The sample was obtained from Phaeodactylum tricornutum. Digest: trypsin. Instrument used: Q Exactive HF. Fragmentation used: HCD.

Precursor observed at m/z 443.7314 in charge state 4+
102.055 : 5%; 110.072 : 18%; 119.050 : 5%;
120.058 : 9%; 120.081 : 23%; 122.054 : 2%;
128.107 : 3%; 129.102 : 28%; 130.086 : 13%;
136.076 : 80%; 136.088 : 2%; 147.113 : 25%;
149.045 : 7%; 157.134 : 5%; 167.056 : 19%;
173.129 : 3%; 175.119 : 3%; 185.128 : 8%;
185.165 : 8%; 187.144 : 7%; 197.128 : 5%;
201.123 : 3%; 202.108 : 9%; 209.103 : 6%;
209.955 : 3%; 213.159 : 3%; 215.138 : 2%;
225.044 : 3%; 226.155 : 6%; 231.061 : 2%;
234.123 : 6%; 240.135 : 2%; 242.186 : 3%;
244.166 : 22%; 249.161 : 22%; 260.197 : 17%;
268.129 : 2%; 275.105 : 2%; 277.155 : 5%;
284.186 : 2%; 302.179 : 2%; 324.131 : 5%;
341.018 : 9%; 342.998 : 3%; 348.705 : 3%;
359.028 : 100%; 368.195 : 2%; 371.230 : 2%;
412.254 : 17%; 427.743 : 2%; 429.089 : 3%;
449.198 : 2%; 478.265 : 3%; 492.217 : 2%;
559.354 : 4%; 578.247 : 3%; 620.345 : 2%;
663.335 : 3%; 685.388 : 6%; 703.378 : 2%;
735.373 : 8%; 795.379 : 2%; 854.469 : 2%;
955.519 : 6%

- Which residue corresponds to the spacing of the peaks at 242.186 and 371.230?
  It works out to 129.044, which fits glutamate (E) (residue mass 129.043).

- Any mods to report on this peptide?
  The answer is no.

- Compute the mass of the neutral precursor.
  Neutral mass = 4 × (m/z − 1.00728) = 1770.896 Da.

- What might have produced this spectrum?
  LKEYEINFDAHPAPK
P(correct): 99%

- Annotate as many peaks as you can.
  102.06 → imm(E)
110.07 → imm(H)
120.08 → imm(F)
129.10 → y1-H2O
130.09 → y1-NH3
136.08 → imm(Y)
147.11 → y1
226.16 → y2-H2O
242.19 → b2
244.17 → y2
324.13 → internal-DAH
368.20 → y7++
371.23 → b3
412.25 → y4
620.35 → y6
663.34 → b5
735.37 → y7

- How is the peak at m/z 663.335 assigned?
  Identity of m/z 663.335: b5 - the first 5 residues (LKEYE), charge 1+.

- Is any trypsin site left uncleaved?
  It contains 1, located after K2.